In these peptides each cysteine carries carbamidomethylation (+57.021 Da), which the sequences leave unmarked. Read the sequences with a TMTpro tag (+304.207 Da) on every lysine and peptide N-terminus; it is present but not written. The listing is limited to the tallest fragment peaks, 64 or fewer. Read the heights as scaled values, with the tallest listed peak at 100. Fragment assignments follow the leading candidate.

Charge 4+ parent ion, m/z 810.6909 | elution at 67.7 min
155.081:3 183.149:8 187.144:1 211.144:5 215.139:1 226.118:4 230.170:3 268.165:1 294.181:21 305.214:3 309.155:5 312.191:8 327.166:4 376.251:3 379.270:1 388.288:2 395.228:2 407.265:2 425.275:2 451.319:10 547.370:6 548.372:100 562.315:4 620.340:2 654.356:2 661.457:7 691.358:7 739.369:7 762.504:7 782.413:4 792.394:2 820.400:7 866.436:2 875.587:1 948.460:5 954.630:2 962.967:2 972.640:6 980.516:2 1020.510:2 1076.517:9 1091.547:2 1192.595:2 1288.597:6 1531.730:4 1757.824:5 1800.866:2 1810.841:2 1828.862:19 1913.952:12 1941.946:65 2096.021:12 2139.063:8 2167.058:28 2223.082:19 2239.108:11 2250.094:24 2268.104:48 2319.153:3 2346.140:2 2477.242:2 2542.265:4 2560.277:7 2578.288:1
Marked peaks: 155.081 is internal PG; 183.149 is internal LP-CO; 187.144 is internal LT-CO; 211.144 is internal LP; 215.139 is internal LT; 226.118 is internal QP; 268.165 is internal LPG; 294.181 is internal TPL-H2O; 305.214 is whole tag; 312.191 is internal TPL; 327.166 is internal PGAT; 376.251 is b1; 425.275 is internal PLTL; 451.319 is y1; 548.372 is y2; 562.315 is b3; 661.457 is y3; 691.358 is b4; 762.504 is y4; 820.400 is b5; 875.587 is y5; 948.460 is b6; 954.630 is y6-H2O; 962.967 is b15-NH3^2+; 972.640 is y6; 1076.517 is b7; 1288.597 is b9; 1531.730 is b11; 1757.824 is b13; 1800.866 is a14; 1810.841 is b14-H2O; 1828.862 is b14; 1913.952 is a15; 1941.946 is b15; 2096.021 is b17; 2139.063 is a18; 2167.058 is b18; 2250.094 is b19-H2O; 2268.104 is b19
Candidates, best first:
1. AGEEEQQPDSRPEALPGATPLTLPK (near certain)
Calculated mass: 3238.7331 Da
Backbone bonds with an ion: 19 of 24
Source protein: Protein piccolo (Pclo, Q9JKS6)
Organism: Rattus norvegicus
Precursor neutral mass: 3238.734 Da

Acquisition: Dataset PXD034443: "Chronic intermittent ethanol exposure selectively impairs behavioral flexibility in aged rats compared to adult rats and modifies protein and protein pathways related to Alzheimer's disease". Sample origin: Rattus norvegicus. Experimental condition: material: hippocampus; time: young adult (8 weeks old at start); tmt mix: ethanol gavage and water gavage rats; fraction: 20. For digestion, trypsin was used. The experiment used Q Exactive HF as its mass spectrometer.